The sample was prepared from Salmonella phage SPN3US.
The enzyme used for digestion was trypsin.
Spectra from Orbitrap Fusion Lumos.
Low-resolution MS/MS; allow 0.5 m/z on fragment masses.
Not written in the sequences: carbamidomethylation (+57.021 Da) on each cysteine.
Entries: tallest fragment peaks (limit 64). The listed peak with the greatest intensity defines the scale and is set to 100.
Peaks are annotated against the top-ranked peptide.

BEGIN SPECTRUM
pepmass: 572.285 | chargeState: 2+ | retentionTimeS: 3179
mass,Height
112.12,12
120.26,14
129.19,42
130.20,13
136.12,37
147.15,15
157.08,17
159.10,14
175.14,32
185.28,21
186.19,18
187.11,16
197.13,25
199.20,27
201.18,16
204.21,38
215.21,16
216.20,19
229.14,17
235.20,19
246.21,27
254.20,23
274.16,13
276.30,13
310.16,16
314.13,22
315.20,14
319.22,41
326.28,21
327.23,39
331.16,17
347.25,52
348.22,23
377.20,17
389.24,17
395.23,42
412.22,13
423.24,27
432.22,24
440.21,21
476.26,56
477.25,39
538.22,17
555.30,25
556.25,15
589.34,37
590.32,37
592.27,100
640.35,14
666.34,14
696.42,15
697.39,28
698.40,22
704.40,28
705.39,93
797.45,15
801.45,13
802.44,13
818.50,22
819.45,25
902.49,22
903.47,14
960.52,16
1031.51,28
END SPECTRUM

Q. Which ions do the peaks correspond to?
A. y1 = 175.14, y2 = 246.21, y3 = 347.25, y4 = 476.26, y5 = 589.34, y6 = 704.40, y7 = 818.50, b1 = 112.12, b3 = 326.28, b4 = 440.21, b5 = 555.30, b7 = 797.45, y1-H2O = 157.08, y2-NH3 = 229.14, y7-NH3 = 801.45, y8-NH3 = 902.49, b4-NH3 = 423.24, b5-NH3 = 538.22, a2 = 197.13, a4 = 412.22, a6 = 640.35, y8-NH3 isotope = 903.47

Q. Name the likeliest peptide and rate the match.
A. [Gln->pyro-Glu]-QLTNDLETAR
Est. probability: 99%

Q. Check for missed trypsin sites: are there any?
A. No, none.

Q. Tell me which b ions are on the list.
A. b1, b3, b4, b5 and b7.

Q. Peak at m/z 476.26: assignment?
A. The identity of the m/z 476.26 peak is y4: the last 4 residues (ETAR), charge 1+.